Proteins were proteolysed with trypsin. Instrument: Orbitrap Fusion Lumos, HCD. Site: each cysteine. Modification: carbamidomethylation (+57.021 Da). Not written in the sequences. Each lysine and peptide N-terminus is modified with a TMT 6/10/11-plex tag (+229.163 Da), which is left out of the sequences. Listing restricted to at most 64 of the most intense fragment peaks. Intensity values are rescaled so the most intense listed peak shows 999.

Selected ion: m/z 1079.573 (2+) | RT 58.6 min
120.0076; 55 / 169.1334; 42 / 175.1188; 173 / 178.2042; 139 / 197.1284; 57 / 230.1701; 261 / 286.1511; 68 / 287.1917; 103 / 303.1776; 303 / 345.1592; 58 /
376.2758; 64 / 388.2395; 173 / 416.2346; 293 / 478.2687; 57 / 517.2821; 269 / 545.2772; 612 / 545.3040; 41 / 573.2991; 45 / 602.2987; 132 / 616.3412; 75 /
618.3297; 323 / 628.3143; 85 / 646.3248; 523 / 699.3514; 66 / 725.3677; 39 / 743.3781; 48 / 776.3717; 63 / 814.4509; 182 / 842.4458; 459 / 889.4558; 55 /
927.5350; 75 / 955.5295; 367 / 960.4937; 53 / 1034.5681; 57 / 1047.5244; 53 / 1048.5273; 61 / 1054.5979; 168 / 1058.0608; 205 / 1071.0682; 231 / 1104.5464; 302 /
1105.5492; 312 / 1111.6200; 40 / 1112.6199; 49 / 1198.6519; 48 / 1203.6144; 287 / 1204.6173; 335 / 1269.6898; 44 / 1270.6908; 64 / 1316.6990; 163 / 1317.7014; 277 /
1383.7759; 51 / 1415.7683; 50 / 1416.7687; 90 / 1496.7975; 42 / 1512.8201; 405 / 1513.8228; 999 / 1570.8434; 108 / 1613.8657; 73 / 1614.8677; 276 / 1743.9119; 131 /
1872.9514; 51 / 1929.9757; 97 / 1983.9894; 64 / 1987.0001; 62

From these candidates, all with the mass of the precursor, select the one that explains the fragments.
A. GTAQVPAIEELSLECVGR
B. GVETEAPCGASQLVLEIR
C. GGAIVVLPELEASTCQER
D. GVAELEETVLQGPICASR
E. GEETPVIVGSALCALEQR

Answer: E

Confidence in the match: 99%
Peak annotations: 169.1334 = internal PV-CO | 175.1188 = y1 | 197.1284 = internal PV | 230.1701 = tag ion | 286.1511 = y2-NH3 | 287.1917 = b1 | 303.1776 = y2 | 345.1592 = internal ALC | 388.2395 = a2 | 416.2346 = b2 | 517.2821 = a3 | 545.2772 = b3 | 545.3040 = y4 | 616.3412 = y5 | 618.3297 = a4 | 628.3143 = b4-H2O | 646.3248 = b4 | 725.3677 = b5-H2O | 743.3781 = b5 | 776.3717 = y6 | 814.4509 = a6 | 842.4458 = b6 | 889.4558 = y7 | 927.5350 = a7 | 955.5295 = b7 | 960.4937 = y8 | 1047.5244 = y9 | 1048.5273 = y9 isotope | 1054.5979 = b8 | 1071.0682 = p-NH3^2 | 1104.5464 = y10 | 1105.5492 = y10 isotope | 1111.6200 = b9 | 1112.6199 = b9 isotope | 1198.6519 = b10 | 1203.6144 = y11 | 1204.6173 = y11 isotope | 1269.6898 = b11 | 1270.6908 = b11 isotope | 1316.6990 = y12 | 1415.7683 = y13 | 1512.8201 = y14